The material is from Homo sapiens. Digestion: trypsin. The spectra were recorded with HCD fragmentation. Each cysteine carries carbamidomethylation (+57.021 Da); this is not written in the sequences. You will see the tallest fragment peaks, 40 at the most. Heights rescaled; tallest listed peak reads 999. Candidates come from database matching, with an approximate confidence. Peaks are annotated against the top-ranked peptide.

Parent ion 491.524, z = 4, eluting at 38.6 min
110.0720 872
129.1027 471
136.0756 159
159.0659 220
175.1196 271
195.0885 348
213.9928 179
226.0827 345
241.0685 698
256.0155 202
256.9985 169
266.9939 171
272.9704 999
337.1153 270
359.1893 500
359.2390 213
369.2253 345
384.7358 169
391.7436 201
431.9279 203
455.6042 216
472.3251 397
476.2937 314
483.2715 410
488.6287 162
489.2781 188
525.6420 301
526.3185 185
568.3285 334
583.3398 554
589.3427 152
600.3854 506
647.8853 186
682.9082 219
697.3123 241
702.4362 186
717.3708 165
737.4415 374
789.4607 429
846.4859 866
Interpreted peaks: y1 = 175.1196; y4 = 472.3251; y5 = 600.3854; y6 = 737.4415; y6^2 = 369.2253; y8^2 = 476.2937; y10^2 = 583.3398; y11^3 = 431.9279; y12^2 = 682.9082; y12^3 = 455.6042; y13^3 = 488.6287; b2-18 = 226.0827; Imm-H = 110.0720
Match: ENQQVAKDVTLHQALLR (confidence 99%)
Calculated mass: 1962.0647 Da
Matched intensity: 36%
Backbone bonds with an ion: 9 of 16
From protein: Ran guanine nucleotide release factor (RANGRF, Q9HD47)
Location: 114-130